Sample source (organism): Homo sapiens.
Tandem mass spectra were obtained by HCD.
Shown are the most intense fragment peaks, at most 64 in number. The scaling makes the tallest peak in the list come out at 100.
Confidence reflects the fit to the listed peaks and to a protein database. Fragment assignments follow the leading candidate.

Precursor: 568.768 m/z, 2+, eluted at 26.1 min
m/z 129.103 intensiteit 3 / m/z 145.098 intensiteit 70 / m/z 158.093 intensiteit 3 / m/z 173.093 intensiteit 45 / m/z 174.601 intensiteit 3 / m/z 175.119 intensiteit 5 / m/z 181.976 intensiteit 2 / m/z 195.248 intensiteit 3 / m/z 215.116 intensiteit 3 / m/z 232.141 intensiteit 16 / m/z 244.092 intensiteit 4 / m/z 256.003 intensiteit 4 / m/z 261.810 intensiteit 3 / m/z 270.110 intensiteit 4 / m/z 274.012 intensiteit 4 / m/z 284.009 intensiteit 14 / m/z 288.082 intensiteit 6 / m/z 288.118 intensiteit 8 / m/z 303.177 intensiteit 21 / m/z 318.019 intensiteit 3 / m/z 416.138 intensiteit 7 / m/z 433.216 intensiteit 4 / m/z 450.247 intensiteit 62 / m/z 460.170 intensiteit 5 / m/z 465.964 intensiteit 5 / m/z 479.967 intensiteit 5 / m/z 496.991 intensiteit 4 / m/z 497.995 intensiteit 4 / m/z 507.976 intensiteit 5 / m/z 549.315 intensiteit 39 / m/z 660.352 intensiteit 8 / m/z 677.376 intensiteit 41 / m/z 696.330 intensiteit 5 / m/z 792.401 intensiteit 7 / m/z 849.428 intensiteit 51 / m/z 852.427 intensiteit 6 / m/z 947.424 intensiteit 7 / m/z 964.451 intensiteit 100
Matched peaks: y1 +R (175.119); y2 +G (232.141); y3 +A (303.177); y4 +F (450.247); y5 +V (549.315); y6 +Q (677.376); y7 +D (792.401); y8 +G (849.428); y9 +D (964.451); b2 +TA (173.093); b3 +D (288.118); b5 +GD (460.170); y1-NH3 (158.093); y2-NH3 (215.116); y4-NH3 (433.216); y6-NH3 (660.352); y9-NH3 (947.424); b3-H2O (270.110); a2 (145.098); int(DQ) (244.092); int(DGD) (288.082)
Rank 1: TADGDQVFAGR [0.99]
Theoretical neutral mass: 1135.5258 Da
Explained intensity: 87%
Bonds covered: 9 of 10
Protein: Structural maintenance of chromosomes protein 6 (SMC6, Q96SB8)
Residues whose order the peaks leave open: T1-A2